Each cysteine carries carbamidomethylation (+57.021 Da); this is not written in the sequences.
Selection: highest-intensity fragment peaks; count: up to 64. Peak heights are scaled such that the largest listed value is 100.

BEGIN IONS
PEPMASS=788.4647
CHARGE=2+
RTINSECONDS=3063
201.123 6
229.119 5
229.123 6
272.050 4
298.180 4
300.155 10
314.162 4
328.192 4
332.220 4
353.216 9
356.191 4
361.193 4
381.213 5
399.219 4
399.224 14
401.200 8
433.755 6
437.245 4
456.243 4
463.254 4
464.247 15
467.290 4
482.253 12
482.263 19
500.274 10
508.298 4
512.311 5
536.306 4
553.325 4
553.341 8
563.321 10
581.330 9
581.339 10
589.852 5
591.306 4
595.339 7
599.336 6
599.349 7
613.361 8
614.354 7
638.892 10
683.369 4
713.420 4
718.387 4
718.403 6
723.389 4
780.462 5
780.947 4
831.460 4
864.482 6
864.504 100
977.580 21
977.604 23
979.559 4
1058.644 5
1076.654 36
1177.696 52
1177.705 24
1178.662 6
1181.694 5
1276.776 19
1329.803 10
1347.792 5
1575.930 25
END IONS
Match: EVAVTVIPFIMTKK
How sure: highly likely
Modifications: none | Chemical formula: C74H126N16O19S | Calculated mass: 1574.9106 Da | Mass error: +2.7 ppm | Cleavages seen: 6 of 13 | Neutral mass: 1574.915 Da
Identified fragments: 864.504 = y7 | 977.580 = y8 | 1076.654 = y9 | 1177.705 = y10 | 1276.776 = y11 | 638.892 = y11++ | 1347.792 = y12 | 229.119 = b2 | 300.155 = b3 | 399.224 = b4 | 500.274 = b5 | 599.336 = b6 | 1058.644 = y9-H2O | 1329.803 = y12-H2O | 381.213 = b4-H2O | 482.263 = b5-H2O | 581.330 = b6-H2O | 201.123 = a2 | 1575.930 = parent | 361.193 = internal MTK

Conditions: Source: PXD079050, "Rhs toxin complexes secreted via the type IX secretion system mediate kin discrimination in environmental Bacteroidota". The sample under study is from Chryseobacterium nematophagum. Experimental condition: material: culture supernatant (secreted proteins); time: overnight culture; extract: TCA precipitation. Digestion of the proteins employed trypsin. Source instrument: timsTOF HT.